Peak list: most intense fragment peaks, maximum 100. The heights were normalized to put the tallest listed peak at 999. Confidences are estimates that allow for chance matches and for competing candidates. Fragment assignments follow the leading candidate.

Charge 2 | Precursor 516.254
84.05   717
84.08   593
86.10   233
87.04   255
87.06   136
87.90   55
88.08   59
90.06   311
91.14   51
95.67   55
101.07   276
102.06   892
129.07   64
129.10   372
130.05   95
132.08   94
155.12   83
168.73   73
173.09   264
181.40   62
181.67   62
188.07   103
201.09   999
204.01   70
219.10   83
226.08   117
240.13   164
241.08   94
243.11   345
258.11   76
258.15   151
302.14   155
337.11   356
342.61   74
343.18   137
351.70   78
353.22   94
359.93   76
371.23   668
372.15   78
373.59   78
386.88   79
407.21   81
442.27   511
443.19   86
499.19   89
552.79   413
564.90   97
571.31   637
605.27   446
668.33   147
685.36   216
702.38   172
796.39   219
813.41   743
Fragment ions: 90.06 y1 +A; 219.10 y2 +E; 258.15 b2 +KE; 371.23 b3 +I; 442.27 b4 +A; 571.31 b5 +E; 685.36 b6 +N; 343.18 b6 2+; 813.41 b7 +Q; 407.21 b7 2+; 201.09 y2-H2O; 443.19 y4-H2O; 240.13 b2-H2O; 353.22 b3-H2O; 668.33 b6-NH3; 796.39 b7-NH3; 243.11 int(NQ); 258.11 int(QE); 372.15 int(ENQ); 84.05 Imm-E-H2O; 84.08 Imm-K-NH3; 86.10 Imm-L/I; 87.06 Imm-N; 101.07 Imm-Q; 102.06 Imm-E
What it could be:
1. KEIAENQEA | 99%
Calculated monoisotopic mass: 1030.4931 Da
Matched intensity: 67%
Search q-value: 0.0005
Observed mass: 1030.493 Da
Stretches of unproven order: K1-E2

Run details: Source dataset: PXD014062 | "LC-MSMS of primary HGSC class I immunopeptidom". Sample from Homo sapiens. Conditions of this sample: material: ovarian tumor tissue; clinical group: high-grade serous ovarian carcinoma; extract: MHC class I immunoprecipitated peptides (W6/32). The peptides were analyzed without enzymatic digestion. Which instrument? Q Exactive HF.